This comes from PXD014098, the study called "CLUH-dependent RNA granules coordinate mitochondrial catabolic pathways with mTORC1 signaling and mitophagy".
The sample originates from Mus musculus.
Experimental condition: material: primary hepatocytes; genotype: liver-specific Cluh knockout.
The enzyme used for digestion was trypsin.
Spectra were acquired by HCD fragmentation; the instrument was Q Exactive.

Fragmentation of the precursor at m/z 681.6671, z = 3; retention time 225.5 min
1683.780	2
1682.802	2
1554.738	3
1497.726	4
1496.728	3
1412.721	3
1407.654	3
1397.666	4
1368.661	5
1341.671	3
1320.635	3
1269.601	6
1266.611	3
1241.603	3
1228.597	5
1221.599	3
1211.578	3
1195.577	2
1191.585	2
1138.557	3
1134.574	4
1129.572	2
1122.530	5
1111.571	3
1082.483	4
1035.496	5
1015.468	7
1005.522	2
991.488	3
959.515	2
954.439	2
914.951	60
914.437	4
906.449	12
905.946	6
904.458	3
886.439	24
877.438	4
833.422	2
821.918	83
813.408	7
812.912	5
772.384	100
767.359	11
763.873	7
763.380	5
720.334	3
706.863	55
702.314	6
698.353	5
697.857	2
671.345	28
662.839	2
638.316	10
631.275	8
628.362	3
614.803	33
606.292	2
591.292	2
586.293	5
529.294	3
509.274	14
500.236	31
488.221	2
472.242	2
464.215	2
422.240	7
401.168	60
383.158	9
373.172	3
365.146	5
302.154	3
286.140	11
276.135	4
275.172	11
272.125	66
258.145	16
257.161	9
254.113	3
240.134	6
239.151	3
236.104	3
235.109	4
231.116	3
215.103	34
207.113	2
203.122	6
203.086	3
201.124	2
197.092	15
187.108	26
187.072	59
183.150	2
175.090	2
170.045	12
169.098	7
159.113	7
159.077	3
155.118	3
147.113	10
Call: (+27.99)-SVGEVMAIGRTFEESFQK, probability 80% or S(+27.99)VGEVMAIGRTFEESFQK, probability 10%
Protein match: Carbamoyl-phosphate synthase [ammonia], mitochondrial (Cps1, Q8C196); Location: 794-811; Protein's organism: Mus musculus
Matched peaks (best match):
- y(13)^2, 772.384
- y(14)^2, 821.918
- b(3), 272.125
- y(16)^2, 914.951
- b(4), 401.168
- GE internal, 187.072
- y(12)^2, 706.863
- b(2), 215.103
- y(10)^2, 614.803
- b(5), 500.236
- y(11)^2, 671.345
- a(2), 187.108
- y(15)^2, 886.439
- y(2)-NH3, 258.145
- b(2)-H2O, 197.092
- y(4), 509.274
- y(16)-H2O^2+i, 906.449
- VGE internal, 286.140
- y(2), 275.172
- y(6), 767.359
- y(1), 147.113
- y(5), 638.316
- b(4)-H2O, 383.158
- y(2)-H2O, 257.161
- b(6), 631.275
- y(3), 422.240
- y(13)-NH3^2, 763.873
- y(14)-NH3^2, 813.408
- y(8), 1015.468
- VM-CO internal, 203.122
- b(7), 702.314
- y(16)-H2O^2, 905.946
- y(12)-NH3^2, 698.353
- y(9)^2, 586.293
- y(13)-H2O^2, 763.380
- y(10), 1228.597
- y(14)-H2O^2, 812.912
- y(15)-H2O^2, 877.438
- SF internal, 235.109
- FQ internal, 276.135
- GE-CO internal, 159.077
- y(11), 1341.671
- MA internal, 203.086
- VM internal, 231.116
- VMA internal, 302.154
- y(10)-NH3, 1211.578
- b(3)-H2O, 254.113
- a(4), 373.172
- y(12), 1412.721
- a(5), 472.242
- y(12)-H2O^2, 697.857
- SF-CO internal, 207.113
- y(15)^3, 591.292
- y(10)-NH3^2, 606.292
- b(11), 1129.572
- MA-CO internal, 175.090